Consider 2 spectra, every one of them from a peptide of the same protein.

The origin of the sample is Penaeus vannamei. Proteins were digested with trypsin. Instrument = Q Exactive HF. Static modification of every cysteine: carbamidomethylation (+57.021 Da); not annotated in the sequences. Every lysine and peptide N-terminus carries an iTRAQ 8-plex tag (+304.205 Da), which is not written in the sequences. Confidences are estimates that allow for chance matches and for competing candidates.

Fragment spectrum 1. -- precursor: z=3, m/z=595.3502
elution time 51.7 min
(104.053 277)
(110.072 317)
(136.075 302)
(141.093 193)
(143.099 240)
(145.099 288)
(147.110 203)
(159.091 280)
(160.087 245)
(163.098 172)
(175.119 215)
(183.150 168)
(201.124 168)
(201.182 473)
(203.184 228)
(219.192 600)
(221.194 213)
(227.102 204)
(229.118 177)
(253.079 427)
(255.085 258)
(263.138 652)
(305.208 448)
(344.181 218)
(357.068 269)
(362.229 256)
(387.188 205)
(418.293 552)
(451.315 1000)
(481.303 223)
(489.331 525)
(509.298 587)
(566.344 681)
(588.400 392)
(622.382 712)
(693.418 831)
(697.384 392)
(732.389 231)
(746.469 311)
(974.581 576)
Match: LAVTGLDLMDK (99%)
Peak annotations: 451.315 y1, 566.344 y2, 697.384 y3, 418.293 b1, 489.331 b2, 588.400 b3, 746.469 b5, 974.581 b7, 387.188 internal TGLD, 104.053 Imm-M

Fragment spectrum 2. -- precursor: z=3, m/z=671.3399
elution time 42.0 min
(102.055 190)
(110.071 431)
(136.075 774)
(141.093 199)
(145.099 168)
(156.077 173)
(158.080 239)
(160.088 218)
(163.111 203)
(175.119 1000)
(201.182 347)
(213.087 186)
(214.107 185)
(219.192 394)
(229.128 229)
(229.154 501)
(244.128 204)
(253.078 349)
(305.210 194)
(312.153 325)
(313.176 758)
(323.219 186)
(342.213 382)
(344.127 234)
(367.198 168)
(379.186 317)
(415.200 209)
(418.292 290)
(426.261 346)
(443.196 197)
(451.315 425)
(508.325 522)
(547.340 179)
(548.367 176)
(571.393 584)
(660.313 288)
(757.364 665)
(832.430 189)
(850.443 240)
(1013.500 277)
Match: LESDTYLEPPEVCR (99%)
Peak annotations: 175.119 y1, 660.313 y5, 757.364 y6, 379.186 y6^2, 418.292 b1, 547.340 b2, 850.443 b5, 1013.500 b6, 832.430 b5-H2O, 102.055 Imm-E, 136.075 Imm-Y, 305.210 cleaved tag

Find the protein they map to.
Fibronectin type-III domain-containing protein (C7M84_009145, A0A3R7PHX2).